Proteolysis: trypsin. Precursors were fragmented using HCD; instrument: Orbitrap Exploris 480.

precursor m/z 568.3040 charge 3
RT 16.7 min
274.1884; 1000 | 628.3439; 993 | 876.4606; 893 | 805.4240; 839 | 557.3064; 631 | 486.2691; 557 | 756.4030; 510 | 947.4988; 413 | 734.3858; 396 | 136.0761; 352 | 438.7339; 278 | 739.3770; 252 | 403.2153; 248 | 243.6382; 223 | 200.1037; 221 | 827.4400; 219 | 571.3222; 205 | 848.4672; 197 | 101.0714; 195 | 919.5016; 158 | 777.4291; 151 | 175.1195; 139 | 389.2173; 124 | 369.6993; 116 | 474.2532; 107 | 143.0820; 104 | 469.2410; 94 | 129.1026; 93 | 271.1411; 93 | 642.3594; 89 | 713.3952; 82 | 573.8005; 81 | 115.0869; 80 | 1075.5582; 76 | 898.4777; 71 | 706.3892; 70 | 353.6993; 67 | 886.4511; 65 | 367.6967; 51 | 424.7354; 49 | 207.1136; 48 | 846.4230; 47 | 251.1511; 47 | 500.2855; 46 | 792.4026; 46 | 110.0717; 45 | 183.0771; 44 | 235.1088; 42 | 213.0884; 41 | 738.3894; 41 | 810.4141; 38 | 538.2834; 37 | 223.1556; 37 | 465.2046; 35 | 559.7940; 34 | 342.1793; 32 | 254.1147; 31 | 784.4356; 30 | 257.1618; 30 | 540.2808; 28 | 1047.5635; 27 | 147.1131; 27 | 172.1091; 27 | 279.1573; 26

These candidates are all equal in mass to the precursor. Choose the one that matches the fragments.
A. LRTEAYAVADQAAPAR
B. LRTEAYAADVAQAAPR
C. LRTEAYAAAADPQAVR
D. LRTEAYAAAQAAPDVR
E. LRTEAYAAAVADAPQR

LRTEAYAAAQAAPDVR, labeled D.

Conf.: almost certain
Peaks accounted for: 101.0714 [immonium Q]; 115.0869 [int. AA-CO]; 136.0761 [immonium Y]; 143.0820 [int. AA]; 172.1091 [int. AQ-CO]; 175.1195 [y1]; 200.1037 [int. AQ]; 207.1136 [int. AY-CO]; 213.0884 [int. PD]; 235.1088 [int. AY]; 243.6382 [y4++]; 257.1618 [y2-NH3]; 271.1411 [int. AAQ]; 274.1884 [y2]; 279.1573 [y5++]; 342.1793 [int. AAAQ]; 367.6967 [b6++]; 369.6993 [y7-H2O++]; 389.2173 [y3]; 403.2153 [b7++]; 438.7339 [b8++]; 469.2410 [y4-NH3]; 474.2532 [b9++]; 486.2691 [y4]; 500.2855 [b4]; 538.2834 [b10++]; 540.2808 [y5-NH3]; 557.3064 [y5]; 571.3222 [b5]; 573.8005 [b11++]; 628.3439 [y6]; 706.3892 [a6]; 734.3858 [b6]; 738.3894 [y7-H2O]; 739.3770 [y7-NH3]; 756.4030 [y7]; 777.4291 [a7]; 805.4240 [b7]; 810.4141 [y8-NH3]; 827.4400 [y8]; 848.4672 [a8]; 876.4606 [b8]; 898.4777 [y9]; 919.5016 [a9]; 947.4988 [b9]; 1047.5635 [a10]; 1075.5582 [b10]